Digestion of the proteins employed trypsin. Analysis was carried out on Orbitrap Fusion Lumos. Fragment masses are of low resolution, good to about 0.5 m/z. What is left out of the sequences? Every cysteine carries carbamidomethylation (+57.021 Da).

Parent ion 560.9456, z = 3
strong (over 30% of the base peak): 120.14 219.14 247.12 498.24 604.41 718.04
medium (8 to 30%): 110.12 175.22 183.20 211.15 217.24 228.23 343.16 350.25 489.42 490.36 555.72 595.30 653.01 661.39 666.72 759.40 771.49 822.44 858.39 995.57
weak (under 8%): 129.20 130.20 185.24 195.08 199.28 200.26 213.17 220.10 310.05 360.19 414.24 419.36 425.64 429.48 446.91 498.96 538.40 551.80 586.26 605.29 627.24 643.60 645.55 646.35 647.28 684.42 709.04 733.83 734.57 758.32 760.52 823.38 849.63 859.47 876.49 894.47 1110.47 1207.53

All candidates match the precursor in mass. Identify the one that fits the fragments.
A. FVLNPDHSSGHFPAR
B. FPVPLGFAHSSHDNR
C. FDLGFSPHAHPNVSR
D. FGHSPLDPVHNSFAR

The peptide is FVLNPDHSSGHFPAR (A). A count of matched b and y ions gives 20 for A, 2 for B, 4 for C and 4 for D.

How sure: confident
Interpreted peaks: 175.22: y1 +R, 490.36: y4 +FPA, 684.42: y6 +GH, 771.49: y7 +S, 858.39: y8 +S, 995.57: y9 +H, 498.24: y9++, 1110.47: y10 +D, 1207.53: y11 +P, 604.41: y11++, 718.04: y13++ +LN, 247.12: b2 +FV, 360.19: b3 +L, 228.23: y2-H2O, 489.42: y9-H2O++, 595.30: y11-H2O++, 219.14: a2, 343.16: y3 or y6++, 110.12: imm H, 120.14: imm F, 859.47: y8 M+1